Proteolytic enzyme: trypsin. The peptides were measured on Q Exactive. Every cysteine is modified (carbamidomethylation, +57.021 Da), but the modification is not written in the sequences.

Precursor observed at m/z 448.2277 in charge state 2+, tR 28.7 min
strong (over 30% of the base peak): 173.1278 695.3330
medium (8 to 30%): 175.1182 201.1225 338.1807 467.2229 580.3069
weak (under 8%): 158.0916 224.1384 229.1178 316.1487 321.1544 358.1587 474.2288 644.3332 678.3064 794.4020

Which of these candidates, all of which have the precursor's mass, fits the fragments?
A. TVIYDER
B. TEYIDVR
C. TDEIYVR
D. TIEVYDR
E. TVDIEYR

Answer: E (TVDIEYR). Matching the b and y ions to the spectrum gives 4 for A, 2 for B, 2 for C, 2 for D and 8 for E.

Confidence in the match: 99%
Ion assignments: y1-17 (158.0916), a2 (173.1278), y1 (175.1182), b2 (201.1225), int(DI) (229.1178), b3 (316.1487), y2-17 (321.1544), y2 (338.1807), int(DIE) (358.1587), y3 (467.2229), y4 (580.3069), y5-17 (678.3064), y5 (695.3330), y6 (794.4020)